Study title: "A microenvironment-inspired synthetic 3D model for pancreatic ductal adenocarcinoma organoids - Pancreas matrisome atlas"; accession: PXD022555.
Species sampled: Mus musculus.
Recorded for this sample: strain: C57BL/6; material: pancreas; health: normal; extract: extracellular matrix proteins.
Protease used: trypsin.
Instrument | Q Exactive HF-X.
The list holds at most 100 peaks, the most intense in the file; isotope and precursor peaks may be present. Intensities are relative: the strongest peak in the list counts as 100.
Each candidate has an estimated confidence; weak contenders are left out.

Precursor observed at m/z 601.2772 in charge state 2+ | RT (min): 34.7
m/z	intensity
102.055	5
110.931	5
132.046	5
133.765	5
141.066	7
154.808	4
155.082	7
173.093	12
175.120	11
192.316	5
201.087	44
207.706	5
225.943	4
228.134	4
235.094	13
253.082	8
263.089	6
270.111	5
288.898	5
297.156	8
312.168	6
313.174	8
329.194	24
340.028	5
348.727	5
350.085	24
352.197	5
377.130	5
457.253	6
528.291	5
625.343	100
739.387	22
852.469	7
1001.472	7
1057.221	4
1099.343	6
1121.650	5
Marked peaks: 102.055 imm(E), 155.082 int PG, 173.093 a2, 175.120 y1, 201.087 b2, 228.134 int LN, 235.094 int C[+45.9877]L-CO, 263.089 int C[+45.9877]L, 297.156 int PAQ, 312.168 y3-NH3, 313.174 y6 2+, 329.194 y3, 350.085 b3, 377.130 int C[+45.9877]LN, 457.253 y4, 528.291 y5, 625.343 y6, 739.387 y7, 852.469 y8, 1001.472 y9
Sequence: AEC[+45.9877]LNPAQPGR
Match probability: 99%
Other possibilities: -
Mods: methylthio (MMTS) blocking on C3
Share of listed intensity explained: 79%
From protein: Nidogen-1 (Nid1, P10493)
Location: 1131-1141
Species: Mus musculus
Residues whose order the peaks leave open: A1-E2, P9-G10